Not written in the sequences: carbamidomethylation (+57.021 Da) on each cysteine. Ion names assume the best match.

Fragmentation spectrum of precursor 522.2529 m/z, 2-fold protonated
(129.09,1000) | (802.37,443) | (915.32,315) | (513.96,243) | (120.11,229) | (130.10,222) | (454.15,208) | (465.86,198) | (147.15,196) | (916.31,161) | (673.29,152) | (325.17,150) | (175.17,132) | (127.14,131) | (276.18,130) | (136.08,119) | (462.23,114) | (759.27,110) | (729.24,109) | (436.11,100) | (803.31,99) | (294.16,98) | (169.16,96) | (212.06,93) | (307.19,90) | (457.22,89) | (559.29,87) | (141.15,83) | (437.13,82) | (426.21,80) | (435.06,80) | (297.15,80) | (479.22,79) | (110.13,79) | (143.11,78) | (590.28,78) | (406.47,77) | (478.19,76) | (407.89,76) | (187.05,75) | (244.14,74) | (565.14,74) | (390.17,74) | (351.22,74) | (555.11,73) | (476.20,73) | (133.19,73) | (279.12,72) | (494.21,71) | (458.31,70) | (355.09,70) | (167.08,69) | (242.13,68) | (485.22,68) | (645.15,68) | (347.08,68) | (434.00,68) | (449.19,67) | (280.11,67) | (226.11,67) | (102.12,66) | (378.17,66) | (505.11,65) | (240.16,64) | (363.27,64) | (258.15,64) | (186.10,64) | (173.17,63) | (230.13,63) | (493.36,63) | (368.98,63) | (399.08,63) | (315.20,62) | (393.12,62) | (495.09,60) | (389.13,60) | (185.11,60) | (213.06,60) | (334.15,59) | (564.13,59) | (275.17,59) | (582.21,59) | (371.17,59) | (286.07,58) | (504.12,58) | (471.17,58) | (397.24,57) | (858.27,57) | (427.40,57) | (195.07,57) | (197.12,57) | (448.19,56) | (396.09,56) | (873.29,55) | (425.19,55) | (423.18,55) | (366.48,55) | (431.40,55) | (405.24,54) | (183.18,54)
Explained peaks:
* 147.15 = y1 +K
* 294.16 = y2 +F
* 454.15 = y3 +C
* 582.21 = y4 +Q
* 729.24 = y5 +F
* 858.27 = y6 +E
* 915.32 = y7 +G
* 186.10 = b2 +KG
* 315.20 = b3 +E
* 462.23 = b4 +F
* 590.28 = b5 +Q
* 129.09 = y1-H2O
* 276.18 = y2-H2O
* 436.11 = y3-H2O
* 169.16 = b2-NH3
* 297.15 = b3-H2O
* 120.11 = immonium F
* 916.31 = y7+i
Hits:
- KGEFQCFK, probability 99%
Mods: only the fixed ones
Theoretical neutral mass: 1042.4906 Da
Mass error: +0.6 ppm
Intensity explained: 32%
Bonds covered: 7 of 7

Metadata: The biological source of the sample is Plasmodium berghei anka. Recorded for this sample: strain: ANKA; extract: anti-HA co-immunoprecipitation. Fragments were measured at unit resolution, so match them within 0.5 m/z.